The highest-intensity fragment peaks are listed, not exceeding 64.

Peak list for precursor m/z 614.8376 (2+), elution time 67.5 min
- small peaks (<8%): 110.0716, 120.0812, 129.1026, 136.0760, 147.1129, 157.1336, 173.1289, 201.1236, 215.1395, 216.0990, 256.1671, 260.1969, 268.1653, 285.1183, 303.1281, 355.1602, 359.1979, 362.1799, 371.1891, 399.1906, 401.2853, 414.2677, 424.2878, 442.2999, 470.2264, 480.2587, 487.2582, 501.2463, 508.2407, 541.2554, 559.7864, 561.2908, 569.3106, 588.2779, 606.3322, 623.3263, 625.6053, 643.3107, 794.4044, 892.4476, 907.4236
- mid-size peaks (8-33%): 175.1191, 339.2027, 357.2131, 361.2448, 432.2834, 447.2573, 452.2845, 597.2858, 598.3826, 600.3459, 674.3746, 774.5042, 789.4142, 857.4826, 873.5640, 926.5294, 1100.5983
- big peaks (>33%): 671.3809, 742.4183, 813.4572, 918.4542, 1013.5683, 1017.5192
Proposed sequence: QSSLAAALQSPR
Reliability: high, 99%
Bond coverage: 10 of 11 | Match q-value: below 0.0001 | Order not fixed by the main ion series: S10-P11
Peak assignments:
- y1, 175.1191
- y3, 359.1979
- y5, 600.3459
- y6, 671.3809
- y8, 813.4572
- y9, 926.5294
- y10, 1013.5683
- y11, 1100.5983
- b2, 216.0990
- b3, 303.1281
- b5, 487.2582
- b8, 742.4183
- b3-H2O, 285.1183
- b4-NH3, 399.1906
- b5-NH3, 470.2264
- b6-NH3, 541.2554
- precursor-NH3++, 606.3322
- internal SL-CO, 173.1289
- internal SL, 201.1236
- internal LAA, 256.1671

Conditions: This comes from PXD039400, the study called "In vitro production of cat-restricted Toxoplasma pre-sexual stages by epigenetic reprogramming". Species listed for the study: Homo sapiens and Toxoplasma gondii RH. Experimental condition: strain: RH AP2XII-1 mAID / AP2XI-2 mAID; material: infected human foreskin fibroblast cells; genotype: AP2XII-1 and AP2XI-2 conditional double knockdown (auxin-inducible degron); treatment: indole-3-acetic acid (AP2 depletion); time: 48 h; medium: DMEM with 10% fetal bovine serum. For digestion, trypsin was used. The peptides were measured on Q Exactive HF.